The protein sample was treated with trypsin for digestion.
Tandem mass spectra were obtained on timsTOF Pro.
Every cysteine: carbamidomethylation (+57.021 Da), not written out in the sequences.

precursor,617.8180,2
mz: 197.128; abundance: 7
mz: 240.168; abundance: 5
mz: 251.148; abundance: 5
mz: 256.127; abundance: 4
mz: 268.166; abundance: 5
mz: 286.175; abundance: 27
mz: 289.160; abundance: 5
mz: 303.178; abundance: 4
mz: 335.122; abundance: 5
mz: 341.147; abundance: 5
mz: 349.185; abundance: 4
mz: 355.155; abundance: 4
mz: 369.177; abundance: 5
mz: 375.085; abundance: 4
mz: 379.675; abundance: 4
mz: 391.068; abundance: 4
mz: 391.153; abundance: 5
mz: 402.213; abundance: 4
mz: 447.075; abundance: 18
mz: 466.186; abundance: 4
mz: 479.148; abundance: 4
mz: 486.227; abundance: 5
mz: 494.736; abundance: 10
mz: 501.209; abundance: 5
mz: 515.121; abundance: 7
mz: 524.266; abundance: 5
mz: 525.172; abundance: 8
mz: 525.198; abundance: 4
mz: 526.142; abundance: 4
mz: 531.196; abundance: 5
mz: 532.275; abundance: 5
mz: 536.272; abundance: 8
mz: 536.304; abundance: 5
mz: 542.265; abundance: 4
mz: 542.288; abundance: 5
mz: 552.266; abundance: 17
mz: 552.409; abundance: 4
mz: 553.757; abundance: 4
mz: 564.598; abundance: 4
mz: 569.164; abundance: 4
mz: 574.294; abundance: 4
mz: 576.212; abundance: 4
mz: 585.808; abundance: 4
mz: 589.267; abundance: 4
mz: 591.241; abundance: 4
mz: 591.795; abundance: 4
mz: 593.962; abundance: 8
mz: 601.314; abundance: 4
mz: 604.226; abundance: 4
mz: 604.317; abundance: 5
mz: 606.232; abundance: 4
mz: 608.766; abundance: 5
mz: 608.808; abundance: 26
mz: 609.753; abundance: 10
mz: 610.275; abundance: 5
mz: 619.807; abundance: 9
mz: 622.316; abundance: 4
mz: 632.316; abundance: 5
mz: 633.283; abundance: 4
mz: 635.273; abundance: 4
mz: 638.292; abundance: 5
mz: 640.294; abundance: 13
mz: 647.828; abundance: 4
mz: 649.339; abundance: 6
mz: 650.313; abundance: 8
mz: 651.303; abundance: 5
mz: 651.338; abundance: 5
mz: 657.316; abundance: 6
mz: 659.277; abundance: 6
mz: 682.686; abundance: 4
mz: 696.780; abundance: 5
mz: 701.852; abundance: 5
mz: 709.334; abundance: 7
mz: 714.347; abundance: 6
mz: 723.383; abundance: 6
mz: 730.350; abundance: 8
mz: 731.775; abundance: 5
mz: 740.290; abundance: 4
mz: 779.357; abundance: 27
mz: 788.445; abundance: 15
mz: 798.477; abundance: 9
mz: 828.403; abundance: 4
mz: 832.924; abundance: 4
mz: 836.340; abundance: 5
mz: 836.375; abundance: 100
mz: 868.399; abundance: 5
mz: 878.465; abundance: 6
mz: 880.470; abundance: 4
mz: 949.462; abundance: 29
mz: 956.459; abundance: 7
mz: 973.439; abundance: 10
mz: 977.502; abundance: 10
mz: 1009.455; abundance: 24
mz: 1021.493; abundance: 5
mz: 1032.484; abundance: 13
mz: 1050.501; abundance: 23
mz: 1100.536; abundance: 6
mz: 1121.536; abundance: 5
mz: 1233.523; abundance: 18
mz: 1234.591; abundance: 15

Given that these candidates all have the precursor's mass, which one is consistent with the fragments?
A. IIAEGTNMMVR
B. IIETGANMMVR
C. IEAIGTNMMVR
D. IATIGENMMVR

Candidate D: IATIGENMMVR.

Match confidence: very high
Interpreted peaks: 268.17: b3-H2O | 286.18: b3 | 536.27: y4 | 552.27: y10-H2O(2+) | 608.81: prec-H2O(2+) | 633.28: y5-NH3 | 650.31: y5 | 779.36: y6 | 836.38: y7 | 949.46: y8 | 1032.48: y9-H2O | 1050.50: y9 | 1121.54: y10